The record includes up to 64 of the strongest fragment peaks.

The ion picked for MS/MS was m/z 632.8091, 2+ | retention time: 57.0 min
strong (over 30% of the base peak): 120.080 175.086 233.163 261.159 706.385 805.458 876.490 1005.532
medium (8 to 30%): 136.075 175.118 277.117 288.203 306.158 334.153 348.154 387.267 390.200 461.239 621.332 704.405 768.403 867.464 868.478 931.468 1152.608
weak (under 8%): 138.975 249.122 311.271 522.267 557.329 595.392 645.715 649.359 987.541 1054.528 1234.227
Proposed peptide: FWYFVSM[+15.9949]LR
Confidence in the match: 90%
Chemical formula: C63H85N13O13S | Calculated monoisotopic mass: 1263.6111 Da | Precursor mass error: -5.9 ppm | Backbone bonds with an ion: 6 of 8 | From protein: Large ribosomal subunit protein eL20 (rpl-18A, O44480) | Order not shown by the fragments: F1-W2, S6-M7
Assignments: 120.080: imm(F) | 136.075: imm(Y) | 175.118: y1 | 288.203: y2 | 306.158: a2 | 334.153: b2 | 522.267: y4 | 621.332: y5 | 704.405: y6-CH4SO | 768.403: y6 | 867.464: y7-CH4SO | 931.468: y7

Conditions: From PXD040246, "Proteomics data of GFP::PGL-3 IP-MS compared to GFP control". Sample source (organism): Caenorhabditis elegans. Enzymatic digestion was performed using trypsin. The spectra come from Orbitrap Exploris 480, and fragmentation was by HCD.